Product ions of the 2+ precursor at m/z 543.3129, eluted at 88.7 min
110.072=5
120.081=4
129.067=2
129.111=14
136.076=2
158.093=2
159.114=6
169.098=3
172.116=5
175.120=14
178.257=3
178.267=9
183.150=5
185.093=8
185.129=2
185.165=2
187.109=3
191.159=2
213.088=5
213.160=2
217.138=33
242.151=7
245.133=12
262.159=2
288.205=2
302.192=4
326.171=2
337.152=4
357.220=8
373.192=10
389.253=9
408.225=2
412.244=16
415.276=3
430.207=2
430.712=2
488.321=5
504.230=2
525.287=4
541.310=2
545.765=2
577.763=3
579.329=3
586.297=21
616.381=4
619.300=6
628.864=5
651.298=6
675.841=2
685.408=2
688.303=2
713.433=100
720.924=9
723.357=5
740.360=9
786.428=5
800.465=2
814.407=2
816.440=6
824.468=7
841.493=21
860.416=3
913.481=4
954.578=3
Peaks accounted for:
| m/z | ion |
|---|---|
| 158.093 | y1-NH3 |
| 175.120 | y1 |
| 217.138 | a2 |
| 242.151 | internal LQ |
| 245.133 | b2 |
| 288.205 | y2 |
| 357.220 | y6^2 |
| 373.192 | b3 |
| 389.253 | y3 |
| 412.244 | y7-H2O^2 |
| 488.321 | y4 |
| 616.381 | y5 |
| 713.433 | y6 |
| 824.468 | y7-NH3 |
| 841.493 | y7 |
| 954.578 | y8 |
Rank 1: MLQPQVTLR (confidence 0.99)
Modified residues: none
Chemical formula: C47H84N14O13S
Precursor error: +4.6 ppm
Explained intensity: 55%
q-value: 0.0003
Taxon: Rhizobium etli
Measured neutral mass: 1084.611 Da

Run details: The specimen is from Rhizobium etli CFN 42. Conditions of this sample: strain: CFN42; material: bacteroids from root nodules; setting: symbiosis with Phaseolus vulgaris; time: 18 days post-inoculation. The peptides result from digestion with trypsin. The fragmentation method was HCD, and the measurements were made on LTQ.